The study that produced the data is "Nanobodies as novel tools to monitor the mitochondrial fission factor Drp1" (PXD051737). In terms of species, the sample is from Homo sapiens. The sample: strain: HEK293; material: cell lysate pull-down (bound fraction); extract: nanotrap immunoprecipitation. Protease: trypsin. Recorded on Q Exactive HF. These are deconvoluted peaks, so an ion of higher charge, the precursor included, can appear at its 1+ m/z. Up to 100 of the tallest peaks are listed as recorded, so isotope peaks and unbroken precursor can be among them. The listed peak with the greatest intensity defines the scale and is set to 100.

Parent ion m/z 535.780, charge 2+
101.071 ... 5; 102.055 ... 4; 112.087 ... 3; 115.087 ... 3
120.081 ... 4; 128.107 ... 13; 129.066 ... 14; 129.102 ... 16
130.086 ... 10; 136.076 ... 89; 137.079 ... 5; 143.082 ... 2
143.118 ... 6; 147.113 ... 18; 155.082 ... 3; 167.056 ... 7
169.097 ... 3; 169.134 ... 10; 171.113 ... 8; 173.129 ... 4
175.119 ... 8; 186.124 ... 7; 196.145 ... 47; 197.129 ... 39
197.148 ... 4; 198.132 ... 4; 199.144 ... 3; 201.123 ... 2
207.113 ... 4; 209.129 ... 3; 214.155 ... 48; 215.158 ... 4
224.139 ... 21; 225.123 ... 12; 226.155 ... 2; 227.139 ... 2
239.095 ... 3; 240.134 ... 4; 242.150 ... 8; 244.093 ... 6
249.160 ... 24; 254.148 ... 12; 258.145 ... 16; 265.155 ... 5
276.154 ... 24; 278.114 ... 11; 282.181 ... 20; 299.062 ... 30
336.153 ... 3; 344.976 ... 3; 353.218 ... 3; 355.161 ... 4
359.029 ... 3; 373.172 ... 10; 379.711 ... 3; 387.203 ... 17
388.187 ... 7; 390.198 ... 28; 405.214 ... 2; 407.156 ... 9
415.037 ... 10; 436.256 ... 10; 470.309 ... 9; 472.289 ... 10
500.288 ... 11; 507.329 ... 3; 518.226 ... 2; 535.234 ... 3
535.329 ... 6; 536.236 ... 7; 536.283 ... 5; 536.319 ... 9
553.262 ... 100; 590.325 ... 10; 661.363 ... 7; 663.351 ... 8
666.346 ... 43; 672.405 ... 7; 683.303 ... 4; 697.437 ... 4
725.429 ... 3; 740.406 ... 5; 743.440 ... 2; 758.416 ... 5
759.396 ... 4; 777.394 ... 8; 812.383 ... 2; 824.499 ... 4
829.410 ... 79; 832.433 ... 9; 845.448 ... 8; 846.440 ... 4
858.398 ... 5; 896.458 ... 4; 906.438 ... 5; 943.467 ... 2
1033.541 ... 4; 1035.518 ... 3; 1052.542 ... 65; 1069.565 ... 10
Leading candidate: QIYIYNEK
Certainty: almost certain
Molecular formula: C50H75N11O15
Calculated monoisotopic mass: 1069.5444 Da
Matched intensity: 53%
Bonds covered: 6 of 7
Protein: Nuclear pore complex protein Nup93 (NUP93, Q8N1F7)
Organism: Homo sapiens
Precursor neutral mass: 1069.545 Da
Peak labels: 553.26 y4, 136.08 immonium Y, 829.41 y6, 214.16 a2, 666.35 y5, 390.20 y3, 276.15 y2, 224.14 b2-H2O, 147.11 y1, 387.20 b3-H2O, 129.10 y1-H2O, 258.15 y2-H2O, 225.12 b2-NH3, 278.11 internal YN, 500.29 b4-H2O, 373.17 y3-NH3, 130.09 y1-NH3, 407.16 internal YNE, 242.15 b2, 777.39 b6-H2O, 663.35 b5-H2O, 388.19 b3-NH3, 244.09 internal NE, 906.44 b7-H2O, 101.07 a1, 137.08 immonium Y 13C, 215.16 a2 13C, 102.06 immonium E, 812.38 y6-NH3, 405.21 b3